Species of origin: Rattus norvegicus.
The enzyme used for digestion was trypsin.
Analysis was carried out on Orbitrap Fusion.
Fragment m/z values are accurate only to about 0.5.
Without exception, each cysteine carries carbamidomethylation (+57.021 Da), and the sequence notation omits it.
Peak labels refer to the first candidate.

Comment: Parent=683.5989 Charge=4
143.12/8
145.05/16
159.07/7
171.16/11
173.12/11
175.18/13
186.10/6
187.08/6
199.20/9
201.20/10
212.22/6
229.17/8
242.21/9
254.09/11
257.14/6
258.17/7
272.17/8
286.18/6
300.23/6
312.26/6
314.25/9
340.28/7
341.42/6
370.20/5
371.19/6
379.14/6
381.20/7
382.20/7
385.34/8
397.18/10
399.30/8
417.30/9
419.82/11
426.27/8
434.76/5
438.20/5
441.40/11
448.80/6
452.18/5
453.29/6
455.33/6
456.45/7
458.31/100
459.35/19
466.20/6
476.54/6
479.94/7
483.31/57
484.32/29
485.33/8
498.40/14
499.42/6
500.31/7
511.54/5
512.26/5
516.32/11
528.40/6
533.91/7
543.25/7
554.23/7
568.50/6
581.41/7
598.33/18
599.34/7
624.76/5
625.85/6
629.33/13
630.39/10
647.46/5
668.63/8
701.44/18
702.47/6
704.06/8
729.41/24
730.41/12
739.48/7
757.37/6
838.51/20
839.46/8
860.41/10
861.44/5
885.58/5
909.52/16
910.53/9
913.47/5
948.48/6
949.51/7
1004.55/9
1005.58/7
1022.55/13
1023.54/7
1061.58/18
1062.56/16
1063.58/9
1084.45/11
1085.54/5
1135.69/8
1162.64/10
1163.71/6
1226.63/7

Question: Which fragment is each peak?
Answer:
  145.05 a2
  173.12 b2
  175.18 y1
  258.17 a3
  286.18 b3
  399.30 b4-H2O
  417.30 b4
  419.82 y8²⁺ or b8-H2O²⁺
  458.31 y4
  459.35 y4 isotope
  554.23 b5
  701.44 y7
  702.47 y7 isotope
  704.06 y14²⁺
  838.51 y8
  839.46 y8 isotope
  909.52 y9
  910.53 y9 isotope
  913.47 b9
  1004.55 y10-H2O
  1022.55 y10
  1023.54 y10 isotope
  1084.45 b12
  1085.54 b12 isotope
  1135.69 y11
  1226.63 b14

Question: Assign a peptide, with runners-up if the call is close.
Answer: TALMHACAGGGGAAVASLLLAHGADPSVR, 0.99